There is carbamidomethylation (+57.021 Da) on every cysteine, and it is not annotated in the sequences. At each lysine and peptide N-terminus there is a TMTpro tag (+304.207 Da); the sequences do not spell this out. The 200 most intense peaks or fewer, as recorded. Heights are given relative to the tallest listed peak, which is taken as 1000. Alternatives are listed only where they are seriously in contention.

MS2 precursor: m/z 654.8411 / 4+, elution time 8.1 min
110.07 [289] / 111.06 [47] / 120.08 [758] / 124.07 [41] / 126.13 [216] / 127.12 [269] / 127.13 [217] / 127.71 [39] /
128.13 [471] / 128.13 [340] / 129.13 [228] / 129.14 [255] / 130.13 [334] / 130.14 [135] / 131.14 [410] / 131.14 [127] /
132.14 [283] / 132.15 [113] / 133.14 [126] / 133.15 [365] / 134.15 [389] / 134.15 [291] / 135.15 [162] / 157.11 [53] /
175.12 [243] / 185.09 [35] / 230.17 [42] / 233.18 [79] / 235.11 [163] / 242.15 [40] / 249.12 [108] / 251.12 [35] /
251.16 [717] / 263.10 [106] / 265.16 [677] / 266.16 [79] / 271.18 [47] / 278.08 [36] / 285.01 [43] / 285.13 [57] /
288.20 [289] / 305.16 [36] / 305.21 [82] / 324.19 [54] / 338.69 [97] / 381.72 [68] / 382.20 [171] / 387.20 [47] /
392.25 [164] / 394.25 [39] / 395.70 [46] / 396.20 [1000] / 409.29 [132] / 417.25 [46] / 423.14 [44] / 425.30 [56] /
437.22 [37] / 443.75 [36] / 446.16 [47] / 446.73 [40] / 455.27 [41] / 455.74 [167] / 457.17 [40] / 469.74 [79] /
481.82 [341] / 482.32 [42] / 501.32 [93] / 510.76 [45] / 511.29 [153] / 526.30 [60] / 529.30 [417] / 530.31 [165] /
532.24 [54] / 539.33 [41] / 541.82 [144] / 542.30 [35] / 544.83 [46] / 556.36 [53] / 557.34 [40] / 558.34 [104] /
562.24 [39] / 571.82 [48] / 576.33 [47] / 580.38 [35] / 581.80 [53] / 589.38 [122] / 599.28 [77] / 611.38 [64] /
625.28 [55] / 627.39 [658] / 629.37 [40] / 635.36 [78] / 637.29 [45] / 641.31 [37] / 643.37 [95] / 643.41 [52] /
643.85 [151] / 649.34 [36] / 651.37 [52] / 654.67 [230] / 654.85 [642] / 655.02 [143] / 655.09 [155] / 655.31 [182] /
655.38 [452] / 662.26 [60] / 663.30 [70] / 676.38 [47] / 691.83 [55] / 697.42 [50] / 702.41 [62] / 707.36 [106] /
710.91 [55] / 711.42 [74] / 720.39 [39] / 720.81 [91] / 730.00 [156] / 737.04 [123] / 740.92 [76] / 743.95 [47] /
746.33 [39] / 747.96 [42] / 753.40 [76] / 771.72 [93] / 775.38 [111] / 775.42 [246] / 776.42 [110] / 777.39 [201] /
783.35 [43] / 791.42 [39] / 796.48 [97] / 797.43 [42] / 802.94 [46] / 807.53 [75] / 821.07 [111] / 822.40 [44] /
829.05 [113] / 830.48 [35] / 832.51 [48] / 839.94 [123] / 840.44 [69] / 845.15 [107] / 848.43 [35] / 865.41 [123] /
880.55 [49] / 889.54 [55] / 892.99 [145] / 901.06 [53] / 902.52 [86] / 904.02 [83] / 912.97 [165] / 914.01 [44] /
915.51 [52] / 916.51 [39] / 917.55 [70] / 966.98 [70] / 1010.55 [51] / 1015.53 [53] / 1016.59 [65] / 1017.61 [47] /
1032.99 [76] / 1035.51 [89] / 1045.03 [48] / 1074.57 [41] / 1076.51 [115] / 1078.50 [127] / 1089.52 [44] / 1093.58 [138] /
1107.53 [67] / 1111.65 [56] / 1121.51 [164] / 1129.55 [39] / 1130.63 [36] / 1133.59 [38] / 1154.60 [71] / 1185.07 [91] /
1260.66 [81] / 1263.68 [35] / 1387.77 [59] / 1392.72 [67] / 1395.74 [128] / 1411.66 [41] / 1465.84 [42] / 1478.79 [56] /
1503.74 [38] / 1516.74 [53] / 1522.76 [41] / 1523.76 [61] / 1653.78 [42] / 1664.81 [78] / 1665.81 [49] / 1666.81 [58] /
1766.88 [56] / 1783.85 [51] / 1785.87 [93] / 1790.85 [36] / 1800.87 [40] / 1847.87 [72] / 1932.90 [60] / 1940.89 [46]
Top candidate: SHFDFEEEDVDKLEIR
Estimated confidence: 99%
Also possible: nothing close
PTMs: only the fixed ones
Calculated mass: 2615.3364 Da
Bonds covered: 13 of 15
Species: Homo sapiens
Observed mass: 2615.335 Da
Stretches of unproven order: K12-E14
Peak annotations:
Imm-H 110.07
Imm-F 120.08
reporter ion 126.13
reporter ion 127.12
reporter ion 127.13
reporter ion 128.13
reporter ion 128.13
reporter ion 129.13
reporter ion 129.14
reporter ion 130.13
reporter ion 130.14
reporter ion 131.14
reporter ion 131.14
reporter ion 132.14
reporter ion 132.15
reporter ion 133.14
reporter ion 133.15
reporter ion 134.15
reporter ion 134.15
reporter ion 135.15
y1-H2O 157.11
y1 175.12
b2^2 265.16
y2-NH3 271.18
y2 288.20
cleaved tag 305.21
b3^2 338.69
b4-H2O^2 387.20
b1 392.25
b4^2 396.20
b5^2 469.74
y5^2 481.82
y5^2 isotope 482.32
b2-H2O 511.29
b2 529.30
b2 isotope 530.31
y6^2 539.33
b8^2 663.30
y9^2 710.91
b9^2 720.81
y10^2 775.42
y11^2 839.94
y11^2 isotope 840.44

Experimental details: In terms of species, the sample is from Homo sapiens. Conditions of this sample: run type: fraction series; material: spinal cord tissue; extract: high-pH reversed-phase peptide fraction; fraction: 49. Protein cleavage by trypsin. Peptides were fragmented with HCD and the spectra were recorded on Orbitrap Astral.